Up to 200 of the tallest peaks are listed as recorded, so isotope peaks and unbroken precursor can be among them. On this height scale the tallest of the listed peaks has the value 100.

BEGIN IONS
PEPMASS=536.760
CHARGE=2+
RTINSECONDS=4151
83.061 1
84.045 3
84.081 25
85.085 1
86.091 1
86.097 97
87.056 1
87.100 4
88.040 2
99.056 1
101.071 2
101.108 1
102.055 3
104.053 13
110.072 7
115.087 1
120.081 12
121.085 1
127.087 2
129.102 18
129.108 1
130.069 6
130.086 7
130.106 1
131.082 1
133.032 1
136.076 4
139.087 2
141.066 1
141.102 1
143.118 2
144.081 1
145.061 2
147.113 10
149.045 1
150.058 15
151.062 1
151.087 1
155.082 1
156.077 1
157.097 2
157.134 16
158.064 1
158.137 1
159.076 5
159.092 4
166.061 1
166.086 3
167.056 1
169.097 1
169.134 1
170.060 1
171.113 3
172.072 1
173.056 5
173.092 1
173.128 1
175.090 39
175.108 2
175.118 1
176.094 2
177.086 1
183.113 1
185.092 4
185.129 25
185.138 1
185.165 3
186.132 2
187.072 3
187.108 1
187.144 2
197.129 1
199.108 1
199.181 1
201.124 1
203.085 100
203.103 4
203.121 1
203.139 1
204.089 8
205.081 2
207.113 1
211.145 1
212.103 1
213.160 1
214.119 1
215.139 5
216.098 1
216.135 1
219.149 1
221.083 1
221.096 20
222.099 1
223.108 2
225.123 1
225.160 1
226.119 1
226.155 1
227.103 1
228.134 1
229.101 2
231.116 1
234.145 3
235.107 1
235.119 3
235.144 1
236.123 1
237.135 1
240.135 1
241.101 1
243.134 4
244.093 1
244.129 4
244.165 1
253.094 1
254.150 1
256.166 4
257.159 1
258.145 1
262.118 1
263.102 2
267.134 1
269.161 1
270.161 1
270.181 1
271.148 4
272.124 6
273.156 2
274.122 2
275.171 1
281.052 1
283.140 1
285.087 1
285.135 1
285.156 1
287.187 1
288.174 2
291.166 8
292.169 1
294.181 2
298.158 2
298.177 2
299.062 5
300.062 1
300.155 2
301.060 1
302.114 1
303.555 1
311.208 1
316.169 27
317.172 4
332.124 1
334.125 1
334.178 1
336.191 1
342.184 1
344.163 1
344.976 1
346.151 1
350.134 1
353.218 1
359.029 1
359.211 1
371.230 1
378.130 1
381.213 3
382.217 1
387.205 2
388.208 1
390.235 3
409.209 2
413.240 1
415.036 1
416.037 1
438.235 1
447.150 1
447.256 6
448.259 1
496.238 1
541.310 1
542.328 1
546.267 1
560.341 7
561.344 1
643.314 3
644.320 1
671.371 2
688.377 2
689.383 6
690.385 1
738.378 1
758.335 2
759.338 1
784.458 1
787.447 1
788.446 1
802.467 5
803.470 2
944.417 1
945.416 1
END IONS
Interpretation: KWDFDSFK [0.90]
Modified residues: none | Chemical formula: C52H69N11O14 | Share of listed intensity explained: 13% | Bonds covered: 7 of 7 | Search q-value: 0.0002 | Precursor neutral mass: 1071.505 Da | Residues the ladder does not order: none
Identified fragments:
m/z 84.08: immonium K-NH3
m/z 129.10: y1-H2O
m/z 120.08: immonium F
m/z 147.11: y1
m/z 130.09: y1-NH3
m/z 159.09: immonium W
m/z 381.21: y3
m/z 643.31: y5
m/z 298.16: b2-NH3
m/z 294.18: y2
m/z 88.04: immonium D
m/z 758.34: y6
m/z 496.24: y4
m/z 101.11: a1
m/z 85.09: immonium K-NH3 isotope
m/z 644.32: y5 isotope
m/z 944.42: y7
m/z 121.09: immonium F isotope
m/z 287.19: a2
m/z 945.42: y7 isotope
m/z 759.34: y6 isotope
m/z 382.22: y3 isotope

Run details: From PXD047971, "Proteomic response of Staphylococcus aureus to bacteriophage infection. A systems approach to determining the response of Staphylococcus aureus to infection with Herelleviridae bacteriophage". Sample origin: Staphylococcus aureus. Experimental condition: strain: SA191REV (sequence type 239); material: cells; medium: LB. The peptides come from proteins digested with trypsin. Spectrometer: Q Exactive HF.